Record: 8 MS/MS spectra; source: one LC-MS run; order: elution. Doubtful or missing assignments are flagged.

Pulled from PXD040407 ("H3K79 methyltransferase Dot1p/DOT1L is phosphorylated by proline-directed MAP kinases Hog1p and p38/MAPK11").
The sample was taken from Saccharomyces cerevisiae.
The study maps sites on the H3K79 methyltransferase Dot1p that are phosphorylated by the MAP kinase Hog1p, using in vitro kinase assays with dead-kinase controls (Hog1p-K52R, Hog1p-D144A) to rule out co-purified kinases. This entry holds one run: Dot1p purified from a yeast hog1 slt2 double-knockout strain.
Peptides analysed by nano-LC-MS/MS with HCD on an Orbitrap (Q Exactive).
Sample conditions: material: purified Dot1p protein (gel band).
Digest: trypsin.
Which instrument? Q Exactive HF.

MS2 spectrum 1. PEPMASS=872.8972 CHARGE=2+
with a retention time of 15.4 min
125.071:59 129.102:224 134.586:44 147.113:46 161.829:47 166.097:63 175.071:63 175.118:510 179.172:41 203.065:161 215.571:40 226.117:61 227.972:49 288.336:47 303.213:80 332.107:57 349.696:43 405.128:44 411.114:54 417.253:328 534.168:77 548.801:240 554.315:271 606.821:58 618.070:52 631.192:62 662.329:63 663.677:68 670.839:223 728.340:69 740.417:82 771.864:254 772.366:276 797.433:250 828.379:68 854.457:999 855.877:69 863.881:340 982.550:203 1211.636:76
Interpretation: SDSDEN[+0.9840]NKGGSVHNKR (confidence 90%) / SDSDENN[+0.9840]KGGSVHNKR (confidence 10%)
Calculated monoisotopic mass: 1743.7772 Da; Protein: Phospholipid:diacylglycerol acyltransferase (LRO1, P40345)
Peak annotations, assuming the first: 175.071 [a2], 175.118 [y1], 203.065 [b2], 303.213 [y2], 332.107 [int(SDE)], 405.128 [b4], 417.253 [y3], 534.168 [b5], 548.801 [y10^2], 554.315 [y4], 631.192 [b6-18], 662.329 [y12-17^2], 670.839 [y12^2], 728.340 [y13^2], 740.417 [y6], 771.864 [y14^2], 772.366 [y14^2 iso1], 797.433 [y7], 854.457 [y8], 863.881 [parent-18^2], 982.550 [y9], 1211.636 [y11]

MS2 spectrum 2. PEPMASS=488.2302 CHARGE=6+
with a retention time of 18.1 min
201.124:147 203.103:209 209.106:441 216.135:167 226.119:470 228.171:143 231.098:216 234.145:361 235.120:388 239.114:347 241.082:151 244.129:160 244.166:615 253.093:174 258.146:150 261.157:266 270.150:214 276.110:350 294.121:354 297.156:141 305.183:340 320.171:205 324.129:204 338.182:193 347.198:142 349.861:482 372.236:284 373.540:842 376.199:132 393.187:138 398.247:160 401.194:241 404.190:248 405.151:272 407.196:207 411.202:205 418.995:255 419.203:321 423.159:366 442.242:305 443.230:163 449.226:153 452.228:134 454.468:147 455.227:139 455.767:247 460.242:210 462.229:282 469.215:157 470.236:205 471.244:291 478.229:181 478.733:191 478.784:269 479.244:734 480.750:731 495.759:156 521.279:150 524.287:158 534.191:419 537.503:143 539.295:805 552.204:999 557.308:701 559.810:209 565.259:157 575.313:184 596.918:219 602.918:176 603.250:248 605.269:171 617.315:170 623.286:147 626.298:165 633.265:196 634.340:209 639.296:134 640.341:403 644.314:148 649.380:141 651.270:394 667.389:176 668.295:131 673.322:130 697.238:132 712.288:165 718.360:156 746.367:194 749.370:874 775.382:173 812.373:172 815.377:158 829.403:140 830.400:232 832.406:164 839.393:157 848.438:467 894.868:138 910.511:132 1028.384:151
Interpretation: [+42.0106]-HNEEVKTETHGEEEDAHDKKPHASK (confidence 90%)
Calculated monoisotopic mass: 2923.3333 Da; Protein: Ubiquitin carboxyl-terminal hydrolase 3 (UBP3, Q01477)
Peak annotations: 216.135 [y2-18], 234.145 [y2], 270.150 [y5^2], 276.110 [b2-18], 294.121 [b2], 305.183 [y3], 324.129 [int(HGE)], 349.861 [y9^3], 373.540 [y10^3], 393.187 [int(PHAS)], 398.247 [y7^2], 405.151 [b3-18], 423.159 [b3], 442.242 [y4], 452.228 [int(AHDK)], 455.767 [y8^2], 460.242 [int(KTET)], 521.279 [y5-18], 524.287 [y9^2], 534.191 [b4-18], 539.295 [y5], 552.204 [b4], 559.810 [y10^2], 602.918 [b15^3], 603.250 [b15^3 iso1], 617.315 [y11^2], 633.265 [b5-18], 639.296 [y17^3], 649.380 [y6-18], 651.270 [b5], 667.389 [y6], 673.322 [y12-17^2], 746.367 [y13^2], 830.400 [y15-18^2], 839.393 [y15^2], 894.868 [b15-18^2], 910.511 [y8]

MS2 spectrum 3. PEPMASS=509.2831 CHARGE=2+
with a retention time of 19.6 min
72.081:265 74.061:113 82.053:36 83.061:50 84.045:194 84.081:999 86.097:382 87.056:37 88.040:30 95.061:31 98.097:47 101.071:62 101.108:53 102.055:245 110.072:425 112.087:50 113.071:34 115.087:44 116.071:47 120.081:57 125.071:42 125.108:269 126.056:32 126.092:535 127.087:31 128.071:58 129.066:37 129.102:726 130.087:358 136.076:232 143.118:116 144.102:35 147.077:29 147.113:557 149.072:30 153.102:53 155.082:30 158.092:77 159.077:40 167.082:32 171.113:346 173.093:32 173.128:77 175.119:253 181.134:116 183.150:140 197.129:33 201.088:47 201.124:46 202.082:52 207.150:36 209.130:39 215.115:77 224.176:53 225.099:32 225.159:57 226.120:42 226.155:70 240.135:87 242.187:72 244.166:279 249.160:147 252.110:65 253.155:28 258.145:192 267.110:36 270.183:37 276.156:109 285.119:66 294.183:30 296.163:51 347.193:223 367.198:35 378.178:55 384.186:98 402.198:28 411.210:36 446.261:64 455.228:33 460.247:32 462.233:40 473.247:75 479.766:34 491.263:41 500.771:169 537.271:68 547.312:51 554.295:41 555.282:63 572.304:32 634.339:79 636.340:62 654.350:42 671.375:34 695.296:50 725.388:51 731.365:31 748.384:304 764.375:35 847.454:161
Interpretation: [+42.0106]-KVNSTVAEK (confidence 90%)
Calculated monoisotopic mass: 1016.5502 Da; Protein: Protein SSD1 (SSD1, P24276)
Peak annotations: 72.081 [immonium V], 74.061 [immonium T], 84.045 [immonium E-18], 84.081 [immonium K-17], 87.056 [immonium N], 101.108 [immonium K], 102.055 [immonium E], 129.102 [y1-18], 130.087 [y1-17], 143.118 [a1], 147.113 [y1], 171.113 [b1], 242.187 [a2], 253.155 [b2-17], 258.145 [y2-18], 270.183 [b2], 276.156 [y2], 347.193 [y3], 367.198 [b3-17], 402.198 [int(VNST)], 446.261 [y4], 500.771 [parent-17^2], 547.312 [y5], 554.295 [b5-18], 555.282 [b5-17], 572.304 [b5], 634.339 [y6], 654.350 [b6-17], 671.375 [b6], 725.388 [b7-17], 731.365 [y7-17], 748.384 [y7], 847.454 [y8]

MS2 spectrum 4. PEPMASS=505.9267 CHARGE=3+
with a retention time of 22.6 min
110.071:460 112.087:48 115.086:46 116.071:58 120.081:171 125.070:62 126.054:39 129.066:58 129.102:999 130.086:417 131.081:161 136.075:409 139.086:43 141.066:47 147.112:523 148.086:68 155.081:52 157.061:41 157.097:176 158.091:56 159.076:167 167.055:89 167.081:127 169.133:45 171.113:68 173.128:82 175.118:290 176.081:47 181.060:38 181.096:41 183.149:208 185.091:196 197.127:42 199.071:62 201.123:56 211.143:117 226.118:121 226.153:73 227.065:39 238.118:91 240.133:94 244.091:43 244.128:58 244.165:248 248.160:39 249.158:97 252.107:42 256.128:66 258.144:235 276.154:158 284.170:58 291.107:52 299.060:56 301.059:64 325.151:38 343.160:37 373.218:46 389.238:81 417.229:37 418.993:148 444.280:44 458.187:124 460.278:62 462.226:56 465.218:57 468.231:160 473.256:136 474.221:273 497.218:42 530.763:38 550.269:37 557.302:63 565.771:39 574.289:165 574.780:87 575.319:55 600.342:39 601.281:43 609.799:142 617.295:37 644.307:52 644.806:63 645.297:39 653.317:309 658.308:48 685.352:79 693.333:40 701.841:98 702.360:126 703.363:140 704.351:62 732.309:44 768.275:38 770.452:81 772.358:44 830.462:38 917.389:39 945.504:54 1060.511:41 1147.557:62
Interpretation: LPSASDNKQN[+0.9840]ALEK (confidence 70%) / LPSASDNKQ[+0.9840]NALEK (confidence 25%)
Protein: Protein SSD1 (SSD1, P24276)
Peak annotations, assuming the first: 129.102 [y1-18], 130.086 [y1-17], 147.112 [y1], 183.149 [a2], 211.143 [b2], 238.118 [int(PSA-18)], 256.128 [int(PSA)], 258.144 [y2-18], 276.154 [y2], 343.160 [int(PSAS)], 389.238 [y3], 458.187 [int(PSASD)], 460.278 [y4], 462.226 [b9-18^2], 468.231 [y13^3], 473.256 [y8^2], 530.763 [y9^2], 565.771 [y10-17^2], 574.289 [y10^2], 601.281 [y11-17^2], 609.799 [y11^2], 644.307 [y12-18^2], 644.806 [y12-17^2], 653.317 [y12^2], 685.352 [y6-18], 693.333 [y13-17^2], 701.841 [y13^2], 703.363 [y6], 945.504 [y8], 1060.511 [y9], 1147.557 [y10]

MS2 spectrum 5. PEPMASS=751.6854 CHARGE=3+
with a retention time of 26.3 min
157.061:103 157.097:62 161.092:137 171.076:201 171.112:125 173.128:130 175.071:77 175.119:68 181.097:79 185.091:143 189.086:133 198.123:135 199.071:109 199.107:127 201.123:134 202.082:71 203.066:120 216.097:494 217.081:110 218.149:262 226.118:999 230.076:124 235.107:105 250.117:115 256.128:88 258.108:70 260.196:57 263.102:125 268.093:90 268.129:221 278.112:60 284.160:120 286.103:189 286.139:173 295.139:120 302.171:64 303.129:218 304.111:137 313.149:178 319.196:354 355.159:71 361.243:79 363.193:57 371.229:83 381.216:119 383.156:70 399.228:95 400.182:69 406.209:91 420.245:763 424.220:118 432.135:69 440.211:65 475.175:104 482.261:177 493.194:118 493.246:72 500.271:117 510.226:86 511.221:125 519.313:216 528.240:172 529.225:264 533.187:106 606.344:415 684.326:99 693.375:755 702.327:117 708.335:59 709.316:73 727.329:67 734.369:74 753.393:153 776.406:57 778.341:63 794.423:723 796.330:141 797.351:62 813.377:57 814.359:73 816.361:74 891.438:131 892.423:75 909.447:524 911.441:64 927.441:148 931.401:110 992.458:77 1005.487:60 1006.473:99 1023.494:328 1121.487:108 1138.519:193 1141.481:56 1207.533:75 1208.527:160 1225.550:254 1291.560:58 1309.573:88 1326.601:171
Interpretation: TN[+0.9840]SPQPTSLTSDNDTSSVTTAK (confidence 55%) / TNSPQ[+0.9840]PTSLTSDNDTSSVTTAK (confidence 35%)
Protein: Histone-lysine N-methyltransferase, H3 lysine-79 specific (DOT1, Q04089)
Peak annotations, assuming the first: 157.061 [int(SS-18)], 157.097 [int(SP-28)], 171.112 [int(PT-28)], 175.071 [int(SS)], 181.097 [int(PT-18)], 185.091 [int(SP)], 189.086 [a2], 198.123 [int(PQ-28)], 199.071 [b2-18], 199.107 [int(PT)], 201.123 [y2-17], 202.082 [int(DN-28)], 203.066 [int(N[+0.9840]S)], 217.081 [b2], 218.149 [y2], 226.118 [int(PQ)], 230.076 [int(DN)], 268.129 [int(PTS-18)], 286.103 [b3-18], 286.139 [int(PTS)], 295.139 [int(SPQ-18)], 302.171 [y3-17], 304.111 [b3], 313.149 [int(SPQ)], 319.196 [y3], 383.156 [b4-18], 420.245 [y4], 424.220 [int(PQPT)], 432.135 [int(SDND)], 500.271 [int(PTSLT)], 519.313 [y5], 529.225 [b5], 606.344 [y6], 693.375 [y7], 709.316 [b7-18], 727.329 [b7], 776.406 [y8-18], 794.423 [y8], 814.359 [b8], 891.438 [y9-18], 892.423 [y9-17], 909.447 [y9], 927.441 [b9], 1005.487 [y10-18], 1006.473 [y10-17], 1023.494 [y10], 1121.487 [y11-17], 1138.519 [y11], 1207.533 [y12-18], 1208.527 [y12-17], 1225.550 [y12], 1309.573 [y13-17], 1326.601 [y13]

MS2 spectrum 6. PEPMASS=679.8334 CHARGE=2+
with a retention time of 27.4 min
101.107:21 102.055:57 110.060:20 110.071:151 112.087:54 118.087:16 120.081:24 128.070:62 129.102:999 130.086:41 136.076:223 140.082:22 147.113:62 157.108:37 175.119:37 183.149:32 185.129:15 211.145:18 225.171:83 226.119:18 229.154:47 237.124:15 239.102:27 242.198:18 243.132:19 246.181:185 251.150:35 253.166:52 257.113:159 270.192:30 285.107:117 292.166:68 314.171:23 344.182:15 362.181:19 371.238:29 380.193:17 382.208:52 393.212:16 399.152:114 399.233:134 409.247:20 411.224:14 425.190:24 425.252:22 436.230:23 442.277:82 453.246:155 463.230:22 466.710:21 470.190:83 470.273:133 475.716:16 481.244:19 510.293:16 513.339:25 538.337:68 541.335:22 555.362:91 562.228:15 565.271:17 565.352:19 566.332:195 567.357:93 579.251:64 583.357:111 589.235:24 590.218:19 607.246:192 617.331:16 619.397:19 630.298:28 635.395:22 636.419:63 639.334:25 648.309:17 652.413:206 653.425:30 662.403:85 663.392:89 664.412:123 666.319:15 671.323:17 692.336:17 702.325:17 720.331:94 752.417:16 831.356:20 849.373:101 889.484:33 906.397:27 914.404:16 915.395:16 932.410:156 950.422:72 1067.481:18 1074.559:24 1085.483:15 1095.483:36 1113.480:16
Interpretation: [+26.0157]-EENAHLETYKV (confidence 85%)
Calculated monoisotopic mass: 1357.6514 Da; Protein: Serine/threonine-protein kinase HRK1 (HRK1, Q08732)
Peak annotations: 101.107 [immonium K], 102.055 [immonium E], 110.071 [immonium H], 118.087 [y1], 128.070 [a1], 136.076 [immonium Y], 229.154 [y2-17], 246.181 [y2], 257.113 [a2], 285.107 [b2], 344.182 [int(LET)], 362.181 [int(HLE-18)], 380.193 [int(HLE)], 393.212 [int(TYK)], 399.152 [b3], 409.247 [y3], 425.190 [b7^2], 436.230 [int(NAHL)], 466.710 [b8-18^2], 470.190 [b4], 475.716 [b8^2], 481.244 [int(HLET)], 510.293 [y4], 579.251 [a5], 589.235 [b5-18], 590.218 [b5-17], 607.246 [b5], 639.334 [y5], 671.323 [parent-17^2], 692.336 [a6], 702.325 [b6-18], 720.331 [b6], 752.417 [y6], 831.356 [b7-18], 849.373 [b7], 889.484 [y7], 932.410 [b8-18], 950.422 [b8], 1074.559 [y9], 1085.483 [a9], 1095.483 [b9-18], 1113.480 [b9]

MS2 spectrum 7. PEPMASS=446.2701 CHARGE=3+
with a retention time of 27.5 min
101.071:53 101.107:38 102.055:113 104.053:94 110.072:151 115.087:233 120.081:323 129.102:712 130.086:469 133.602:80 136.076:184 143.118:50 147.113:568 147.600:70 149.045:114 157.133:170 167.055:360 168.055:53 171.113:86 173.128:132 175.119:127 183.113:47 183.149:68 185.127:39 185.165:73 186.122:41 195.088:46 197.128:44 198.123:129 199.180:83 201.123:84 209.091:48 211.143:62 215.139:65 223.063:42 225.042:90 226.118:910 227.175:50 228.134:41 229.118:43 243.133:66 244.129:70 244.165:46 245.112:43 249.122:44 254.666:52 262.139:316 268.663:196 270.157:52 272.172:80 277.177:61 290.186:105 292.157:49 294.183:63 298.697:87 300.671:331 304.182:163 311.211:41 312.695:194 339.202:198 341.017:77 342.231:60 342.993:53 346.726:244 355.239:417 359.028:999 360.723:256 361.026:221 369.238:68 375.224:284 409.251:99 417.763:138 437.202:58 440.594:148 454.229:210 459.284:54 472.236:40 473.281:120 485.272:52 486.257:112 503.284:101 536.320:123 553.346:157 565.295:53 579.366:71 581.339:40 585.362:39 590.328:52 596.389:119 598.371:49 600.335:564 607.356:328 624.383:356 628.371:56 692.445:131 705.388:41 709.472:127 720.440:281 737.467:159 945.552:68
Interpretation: [+26.0157]-KRIEAIPQIDK (confidence 70%)
Peak annotations: 101.071 [immonium Q], 101.107 [immonium K], 102.055 [immonium E], 129.102 [y1-18], 130.086 [y1-17], 147.113 [y1], 147.600 [b2-17^2], 244.129 [y2-18], 245.112 [y2-17], 262.139 [y2], 268.663 [b4-17^2], 277.177 [b4^2], 292.157 [y5-17^2], 300.671 [y5^2], 304.182 [b5-17^2], 312.695 [b5^2], 339.202 [int(IPQ)], 360.723 [b6-17^2], 369.238 [b6^2], 375.224 [y3], 409.251 [b7-17^2], 417.763 [b7^2], 440.594 [parent-17^3], 454.229 [int(PQID)], 473.281 [b8-17^2], 485.272 [y4-18], 486.257 [y4-17], 503.284 [y4], 536.320 [b4-17], 553.346 [b4], 596.389 [a5], 600.335 [y5], 607.356 [b5-17], 624.383 [b5], 709.472 [a6], 720.440 [b6-17], 737.467 [b6], 945.552 [b8-17]

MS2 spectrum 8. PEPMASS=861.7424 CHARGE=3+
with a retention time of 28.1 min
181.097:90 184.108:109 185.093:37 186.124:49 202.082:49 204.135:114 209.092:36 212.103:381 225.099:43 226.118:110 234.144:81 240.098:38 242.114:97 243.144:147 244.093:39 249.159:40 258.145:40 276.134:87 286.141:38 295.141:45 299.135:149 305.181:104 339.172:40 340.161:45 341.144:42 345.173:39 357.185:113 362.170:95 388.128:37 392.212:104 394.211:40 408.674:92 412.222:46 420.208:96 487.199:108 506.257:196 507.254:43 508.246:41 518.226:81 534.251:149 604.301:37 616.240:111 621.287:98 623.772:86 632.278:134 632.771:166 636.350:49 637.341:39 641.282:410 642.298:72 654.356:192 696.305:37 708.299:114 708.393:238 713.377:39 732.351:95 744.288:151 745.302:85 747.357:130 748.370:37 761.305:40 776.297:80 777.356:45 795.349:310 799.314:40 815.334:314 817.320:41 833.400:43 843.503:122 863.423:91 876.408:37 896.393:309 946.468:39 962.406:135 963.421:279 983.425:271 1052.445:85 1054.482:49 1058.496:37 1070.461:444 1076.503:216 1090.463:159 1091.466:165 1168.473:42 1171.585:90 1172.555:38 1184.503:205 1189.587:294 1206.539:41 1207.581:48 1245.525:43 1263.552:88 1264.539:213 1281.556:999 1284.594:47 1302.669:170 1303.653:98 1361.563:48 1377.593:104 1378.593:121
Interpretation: NKNPTVYSN[+0.9840]GLIPNSSTSSDNSTGK (confidence 95%)
Calculated monoisotopic mass: 2582.2096 Da; Protein: BEM1-interacting protein 1 (BOI1, P38041)
Peak annotations: 184.108 [int(NP-28)], 186.124 [y2-18], 202.082 [int(NS)], 204.135 [y2], 212.103 [int(NP)], 226.118 [b2-17], 243.144 [b2], 286.141 [int(N[+0.9840]GL)], 299.135 [int(PNS)], 305.181 [y3], 340.161 [b3-17], 357.185 [b3], 392.212 [y4], 412.222 [int(NPTV)], 506.257 [y5], 621.287 [y6], 632.278 [y13-18^2], 632.771 [y13-17^2], 636.350 [b6-18], 641.282 [y13^2], 654.356 [b6], 795.349 [y8], 896.393 [y9], 983.425 [y10], 1052.445 [y11-18], 1058.496 [b10-18], 1070.461 [y11], 1076.503 [b10], 1171.585 [b11-18], 1172.555 [b11-17], 1184.503 [y12], 1189.587 [b11], 1263.552 [y13-18], 1264.539 [y13-17], 1281.556 [y13], 1302.669 [b12]